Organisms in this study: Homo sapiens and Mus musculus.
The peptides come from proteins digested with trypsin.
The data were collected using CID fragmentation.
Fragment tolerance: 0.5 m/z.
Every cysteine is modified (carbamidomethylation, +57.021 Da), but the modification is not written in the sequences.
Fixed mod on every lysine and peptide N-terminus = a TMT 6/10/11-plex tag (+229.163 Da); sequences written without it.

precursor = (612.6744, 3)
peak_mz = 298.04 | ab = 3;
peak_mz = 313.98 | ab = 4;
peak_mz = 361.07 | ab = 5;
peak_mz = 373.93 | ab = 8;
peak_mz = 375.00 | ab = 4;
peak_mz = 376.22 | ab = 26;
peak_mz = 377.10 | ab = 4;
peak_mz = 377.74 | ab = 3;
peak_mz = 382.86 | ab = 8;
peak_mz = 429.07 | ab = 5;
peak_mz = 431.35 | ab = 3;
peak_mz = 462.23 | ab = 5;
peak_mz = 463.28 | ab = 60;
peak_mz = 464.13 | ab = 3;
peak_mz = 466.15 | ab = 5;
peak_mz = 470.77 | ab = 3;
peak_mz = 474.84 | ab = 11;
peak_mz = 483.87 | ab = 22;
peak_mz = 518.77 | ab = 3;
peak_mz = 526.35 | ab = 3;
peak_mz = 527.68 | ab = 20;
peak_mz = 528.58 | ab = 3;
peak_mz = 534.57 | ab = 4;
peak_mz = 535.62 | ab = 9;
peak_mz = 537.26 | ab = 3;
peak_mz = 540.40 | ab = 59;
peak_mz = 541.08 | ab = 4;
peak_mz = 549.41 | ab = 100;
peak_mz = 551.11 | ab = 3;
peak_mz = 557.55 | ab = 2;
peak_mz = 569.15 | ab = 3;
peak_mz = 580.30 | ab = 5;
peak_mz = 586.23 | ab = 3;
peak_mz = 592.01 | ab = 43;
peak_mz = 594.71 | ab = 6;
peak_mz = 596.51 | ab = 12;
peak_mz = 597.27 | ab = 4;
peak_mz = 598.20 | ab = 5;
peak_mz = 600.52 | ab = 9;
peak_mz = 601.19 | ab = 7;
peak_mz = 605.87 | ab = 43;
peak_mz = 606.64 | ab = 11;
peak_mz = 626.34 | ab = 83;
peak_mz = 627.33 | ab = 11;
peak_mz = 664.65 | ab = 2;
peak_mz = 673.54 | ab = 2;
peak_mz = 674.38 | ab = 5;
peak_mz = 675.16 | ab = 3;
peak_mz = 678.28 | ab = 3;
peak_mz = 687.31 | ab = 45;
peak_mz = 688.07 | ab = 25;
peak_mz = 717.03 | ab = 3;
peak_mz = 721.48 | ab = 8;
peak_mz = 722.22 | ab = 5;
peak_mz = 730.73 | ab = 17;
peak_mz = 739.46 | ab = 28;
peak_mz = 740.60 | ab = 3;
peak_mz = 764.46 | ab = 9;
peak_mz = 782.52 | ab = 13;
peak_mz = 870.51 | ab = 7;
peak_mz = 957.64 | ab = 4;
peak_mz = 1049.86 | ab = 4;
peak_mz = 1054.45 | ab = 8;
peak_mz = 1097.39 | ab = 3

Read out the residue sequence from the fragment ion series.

The neutral mass is 1835.001 Da for the 3+ precursor at m/z 612.6744.

y series from the C-terminal end, starting value H2O + H+ (19.018):
y1 376.22: +357.20 = K(+229.16)
y2 463.28: +87.06 = S
y3 626.34: +163.06 = Y
y4 739.46: +113.12 = L/I
y5 870.51: +131.05 = M
y6 957.64: +87.13 = S
y7 1054.45: +96.81 = P
MH+ - last y ion: 781.56 = a gap of unknown composition

Reading from the N-terminal end, the b series starts at a proton (1.007):
b? 580.30: +579.29 = a gap of unknown composition
b? 782.52: +202.22 = a gap that may be A + M, or D + S, or T + T (this step gives no order)

Result: <579.29><202.22>PSMLYSK, incomplete where a mass is shown. L is written for L/I.

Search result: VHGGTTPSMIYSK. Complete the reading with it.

The gap of 579.29 is [TMT6plex]-VHGG, calculated 579.333.
The gap of 202.22 is TT, calculated 202.095.
Peptide mass: 1835.002 Da (calculated).

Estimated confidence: 0.99
Fragment matches:
376.22	y1
377.10	y1 M+1
463.28	y2
464.13	y2 M+1
474.84	b8-H2O²⁺
483.87	b8²⁺
527.68	y7²⁺
540.40	b9-H2O²⁺
549.41	b9²⁺
580.30	b4
605.87	b10²⁺
626.34	y3
627.33	y3 M+1
687.31	b11²⁺
721.48	y4-H2O
730.73	b12²⁺
739.46	y4
740.60	y4 M+1
764.46	b6-H2O
782.52	b6
870.51	y5
957.64	y6
1054.45	y7